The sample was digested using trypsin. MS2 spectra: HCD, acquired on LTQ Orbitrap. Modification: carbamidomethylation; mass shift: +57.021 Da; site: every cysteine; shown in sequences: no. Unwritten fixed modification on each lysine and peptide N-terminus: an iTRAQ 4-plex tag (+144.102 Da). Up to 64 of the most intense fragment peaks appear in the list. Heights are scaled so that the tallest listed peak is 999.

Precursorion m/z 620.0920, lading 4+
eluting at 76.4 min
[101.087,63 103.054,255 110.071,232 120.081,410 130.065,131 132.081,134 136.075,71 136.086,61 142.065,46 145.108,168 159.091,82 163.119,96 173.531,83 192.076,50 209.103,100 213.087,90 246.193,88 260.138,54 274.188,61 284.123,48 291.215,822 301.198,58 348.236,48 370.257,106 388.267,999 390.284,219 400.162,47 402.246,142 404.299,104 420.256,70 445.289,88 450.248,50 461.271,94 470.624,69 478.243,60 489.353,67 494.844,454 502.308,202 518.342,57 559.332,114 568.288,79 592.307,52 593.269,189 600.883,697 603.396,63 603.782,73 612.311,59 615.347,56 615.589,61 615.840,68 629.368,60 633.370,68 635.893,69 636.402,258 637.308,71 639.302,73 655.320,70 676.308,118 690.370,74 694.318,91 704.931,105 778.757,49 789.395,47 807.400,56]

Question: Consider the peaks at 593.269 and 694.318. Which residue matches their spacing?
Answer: gap=101.049; residue=threonine (T); residue mass=101.048

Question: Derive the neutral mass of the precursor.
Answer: The value is 2476.339 Da, the product of (m/z − 1.00728) and 4.

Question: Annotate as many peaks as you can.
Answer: 291.215: y1 +K | 390.284: y2 +V | 489.353: y3 +V | 603.396: y4 +N | 494.844: y6++ +KL | 600.883: y8++ +PD | 636.402: y9++ +A | 704.931: y10++ +H | 260.138: b1 +D | 478.243: b3 +AF | 593.269: b4 +D | 694.318: b5 +T | 807.400: b6 +L | 603.782: b9++ +FDH | 639.302: b10++ +A | 274.188: y1-NH3 | 676.308: b5-H2O | 789.395: b6-H2O | 450.248: a3 | 615.589: precursor-H2O++++ | 615.840: precursor-NH3++++ | 209.103: internal HA | 213.087: internal PD | 284.123: internal APD | 400.162: internal FDH | 110.071: imm H | 120.081: imm F | 145.108: intact tag

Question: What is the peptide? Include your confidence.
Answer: DAFDTLFDHAPDKLNVVK
Match confidence: 0.99

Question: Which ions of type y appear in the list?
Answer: y1, y2, y3, y4, y6, y8, y9 and y10.

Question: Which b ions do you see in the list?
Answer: b1, b3, b4, b5, b6, b9 and b10.

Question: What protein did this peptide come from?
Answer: Alpha-parvin (PARVA, Q9NVD7), residues 248 to 265.